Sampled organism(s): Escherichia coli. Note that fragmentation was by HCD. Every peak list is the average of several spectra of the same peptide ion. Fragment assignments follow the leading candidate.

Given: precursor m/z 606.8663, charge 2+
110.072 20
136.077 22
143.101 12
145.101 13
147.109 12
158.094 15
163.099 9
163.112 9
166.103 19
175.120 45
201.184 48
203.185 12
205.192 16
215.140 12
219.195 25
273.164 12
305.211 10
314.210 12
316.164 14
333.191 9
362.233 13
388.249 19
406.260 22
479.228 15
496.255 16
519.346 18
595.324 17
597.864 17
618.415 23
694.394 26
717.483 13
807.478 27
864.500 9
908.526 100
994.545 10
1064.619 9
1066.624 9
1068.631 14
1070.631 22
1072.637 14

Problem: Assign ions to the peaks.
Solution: 136.077 = Imm-Y | 158.094 = y1-NH3 | 175.120 = y1 | 305.211 = whole tag | 316.164 = y3-NH3 | 333.191 = y3 | 406.260 = b1 | 479.228 = y4-NH3 | 496.255 = y4 | 519.346 = b2 | 595.324 = y5 | 597.864 = precursor-H2O²⁺ | 618.415 = b3 | 694.394 = y6 | 717.483 = b4 | 807.478 = y7

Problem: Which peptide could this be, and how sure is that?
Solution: (+304.21)-TIVVYGTR (almost certain, 99%)

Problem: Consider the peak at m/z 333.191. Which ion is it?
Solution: Peak m/z 333.191 -> y3: the last 3 residues (GTR), charge 1+.

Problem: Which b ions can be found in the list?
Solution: b1, b2, b3 and b4.